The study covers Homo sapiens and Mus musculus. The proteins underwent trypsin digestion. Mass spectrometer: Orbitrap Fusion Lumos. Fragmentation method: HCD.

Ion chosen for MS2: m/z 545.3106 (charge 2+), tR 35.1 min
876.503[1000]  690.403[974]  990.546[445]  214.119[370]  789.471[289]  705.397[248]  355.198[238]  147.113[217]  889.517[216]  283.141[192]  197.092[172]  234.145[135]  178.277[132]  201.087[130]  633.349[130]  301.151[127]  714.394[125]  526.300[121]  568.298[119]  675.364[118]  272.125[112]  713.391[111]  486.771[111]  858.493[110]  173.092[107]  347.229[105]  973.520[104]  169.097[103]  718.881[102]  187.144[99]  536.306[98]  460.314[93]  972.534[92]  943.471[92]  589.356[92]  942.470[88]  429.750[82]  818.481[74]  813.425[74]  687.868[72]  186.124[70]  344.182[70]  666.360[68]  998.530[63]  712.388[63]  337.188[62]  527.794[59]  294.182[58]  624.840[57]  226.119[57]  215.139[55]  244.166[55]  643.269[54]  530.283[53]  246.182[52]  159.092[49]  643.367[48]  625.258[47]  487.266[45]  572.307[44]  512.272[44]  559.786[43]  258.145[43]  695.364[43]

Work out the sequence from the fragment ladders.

In neutral form, the 2+ precursor at m/z 545.3106 has a mass of 1088.607 Da.

In the y series, reading runs from the C-terminus and begins at water plus a proton (19.018):
y1 147.113: +128.095 = K
y2 234.145: +87.032 = S
y3 347.229: +113.084 = L/I
y4 460.314: +113.085 = L/I
y5 589.356: +129.042 = E
y6 690.403: +101.047 = T
y7 789.471: +99.068 = V
y8 876.503: +87.032 = S
y9 990.546: +114.043 = N
Delta (MH+ - last y): 99.07 = V

b series | from N-terminus | start H+ (1.007):
b2 214.119: +213.112 = a gap, perhaps G + R, or N + V
b3 301.151: +87.032 = S

The peptide comes out as VNSVTELLSK, calculated mass 1088.608 Da. Telling L from I takes more than these masses.

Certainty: 0.99
Peak annotations: 147.11 (y1), 234.15 (y2), 347.23 (y3), 460.31 (y4), 589.36 (y5), 690.40 (y6), 789.47 (y7), 876.50 (y8), 990.55 (y9), 214.12 (b2), 301.15 (b3), 858.49 (y8-H2O), 429.75 (y8-H2O^2), 972.53 (y9-H2O), 973.52 (y9-NH3), 486.77 (y9-H2O^2), 487.27 (y9-NH3^2), 197.09 (b2-NH3), 283.14 (b3-H2O), 186.12 (a2), 536.31 (precursor-H2O^2), 344.18 (TEL internal)
Likely co-fragmented peptide: AEAISLQMVK/2 at m/z 545.30, with 201.09 (b2), 246.18 (y2), 272.13 (b3), 705.40 (y6), 818.48 (y7), 889.52 (y8)